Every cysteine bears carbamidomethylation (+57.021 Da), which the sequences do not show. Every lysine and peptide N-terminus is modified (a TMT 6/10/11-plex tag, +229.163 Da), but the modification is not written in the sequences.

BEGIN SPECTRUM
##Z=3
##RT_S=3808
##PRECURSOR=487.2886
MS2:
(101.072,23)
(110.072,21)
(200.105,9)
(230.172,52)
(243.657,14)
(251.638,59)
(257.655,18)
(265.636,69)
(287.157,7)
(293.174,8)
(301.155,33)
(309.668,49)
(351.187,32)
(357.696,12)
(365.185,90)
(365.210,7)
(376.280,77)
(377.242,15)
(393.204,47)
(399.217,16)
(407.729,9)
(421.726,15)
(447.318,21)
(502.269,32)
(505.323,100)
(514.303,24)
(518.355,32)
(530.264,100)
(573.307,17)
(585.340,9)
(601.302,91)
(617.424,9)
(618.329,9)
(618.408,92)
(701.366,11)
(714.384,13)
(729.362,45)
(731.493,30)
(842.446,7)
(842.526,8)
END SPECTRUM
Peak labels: 376.28 is y1; 505.32 is y2; 618.41 is y3; 731.49 is y4; 393.20 is b1; 530.26 is b2; 265.64 is b2^2; 601.30 is b3; 301.16 is b3^2; 729.36 is b4; 365.19 is b4^2; 842.45 is b5; 421.73 is b5^2; 842.53 is y5-NH3; 365.21 is a1; 502.27 is a2; 573.31 is a3; 701.37 is a4; 200.11 is internal AQ; 101.07 is Q immonium; 110.07 is H immonium; 230.17 is tag ion
Possible peptides:
- M[Dioxidation]HAQILEK - good
Modified residues: dioxidation on M1; Calculated mass: 1458.8270 Da; Explained intensity: 73%; Backbone bonds with an ion: 7 of 7; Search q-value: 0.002; Neutral mass: 1458.844 Da

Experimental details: The specimen is from Desulfitobacterium hafniense DCB-2. Recorded for this sample: strain: DCB-2; material: cells; extract: OFF-Gel peptide fraction; fraction: 09. Digestion of the proteins employed trypsin. Mass spectrometer: Orbitrap Fusion Lumos. Fragmentation method: HCD.